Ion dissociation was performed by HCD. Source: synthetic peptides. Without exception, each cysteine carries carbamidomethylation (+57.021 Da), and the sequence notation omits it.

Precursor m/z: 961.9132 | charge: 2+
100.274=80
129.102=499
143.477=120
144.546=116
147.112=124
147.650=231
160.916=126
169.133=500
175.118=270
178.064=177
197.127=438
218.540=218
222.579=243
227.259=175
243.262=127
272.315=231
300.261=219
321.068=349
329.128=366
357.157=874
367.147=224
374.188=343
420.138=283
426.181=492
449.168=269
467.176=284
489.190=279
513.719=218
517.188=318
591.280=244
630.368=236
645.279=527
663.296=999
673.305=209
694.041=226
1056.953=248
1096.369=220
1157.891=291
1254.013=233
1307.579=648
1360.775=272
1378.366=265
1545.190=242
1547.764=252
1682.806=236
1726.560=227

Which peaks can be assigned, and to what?
147.112	y1+ +K
467.176	y3+ +CC
663.296	y5+ +PV
1307.579	y10+
197.127	b2+ +PV
357.157	b3+ +C
517.188	b4+ +C
129.102	y1-H2O+
169.133	a2+
489.190	a4+
420.138	internal-VCC
645.279	internal-PVCCK

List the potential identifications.
PVCCVPVCCKPVCCK, probability 99%

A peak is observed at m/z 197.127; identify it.
m/z 197.127 corresponds to b2+, i.e. the first 2 residues (PV), charge 1+.

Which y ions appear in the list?
y1, y3, y5 and y10.